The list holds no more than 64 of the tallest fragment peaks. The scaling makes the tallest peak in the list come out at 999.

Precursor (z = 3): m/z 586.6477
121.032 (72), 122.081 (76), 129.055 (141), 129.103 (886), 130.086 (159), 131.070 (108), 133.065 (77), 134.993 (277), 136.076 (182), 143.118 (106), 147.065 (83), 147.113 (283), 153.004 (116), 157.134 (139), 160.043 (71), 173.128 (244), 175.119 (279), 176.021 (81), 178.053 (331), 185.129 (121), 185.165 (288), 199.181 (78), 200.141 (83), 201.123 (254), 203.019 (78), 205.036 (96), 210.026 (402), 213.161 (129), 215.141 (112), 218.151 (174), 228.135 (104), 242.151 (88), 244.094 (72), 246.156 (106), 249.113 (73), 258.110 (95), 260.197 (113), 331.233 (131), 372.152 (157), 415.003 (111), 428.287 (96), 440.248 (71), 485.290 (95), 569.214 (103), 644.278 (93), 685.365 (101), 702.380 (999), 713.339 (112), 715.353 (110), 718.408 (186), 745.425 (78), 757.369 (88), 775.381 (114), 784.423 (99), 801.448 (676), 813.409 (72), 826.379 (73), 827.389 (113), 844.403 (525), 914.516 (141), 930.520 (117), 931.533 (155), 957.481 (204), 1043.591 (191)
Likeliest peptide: LSKEEQELVNEQLAK (0.99)
PTMs: none
Elemental formula: C75H128N20O28
Theoretical neutral mass: 1756.9207 Da
Precursor error: +0.3 ppm
Intensity explained: 59%
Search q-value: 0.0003
Neutral mass: 1756.921 Da
Identified fragments: 147.113 [y1], 218.151 [y2], 331.233 [y3], 702.380 [y6], 801.448 [y7], 914.516 [y8], 1043.591 [y9], 201.123 [b2], 715.353 [b6], 844.403 [b7], 957.481 [b8], 129.103 [y1-H2O], 130.086 [y1-NH3], 200.141 [y2-H2O], 685.365 [y6-NH3], 784.423 [y7-NH3], 440.248 [b4-H2O], 826.379 [b7-H2O], 827.389 [b7-NH3], 173.128 [a2], 157.134 [int(LA-CO)], 185.129 [int(LA)], 185.165 [int(LV-CO)], 213.161 [int(LV)], 242.151 [int(QL)], 244.094 [int(NE)], 258.110 [int(EQ)], 372.152 [int(NEQ)]

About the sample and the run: Species listed for the study: Chlamydomonas reinhardtii and Saccharomyces cerevisiae. Yeast grown in full glucose medium, glass-bead lysis, GFP-Trap pull-down, on-bead trypsin digest, C18 stage tips; 30 cm C18 column, 90 min gradient, Q Exactive HF, data-dependent top15 HCD. Experimental condition: material: cell lysate; medium: full medium with 2% glucose; extract: GFP-Trap co-immunoprecipitation, on-bead tryptic digest. The protein sample was treated with trypsin for digestion. Analysis was carried out on Q Exactive HF. Processing: isotope clusters collapsed and converted to charge 1; other peaks left as measured.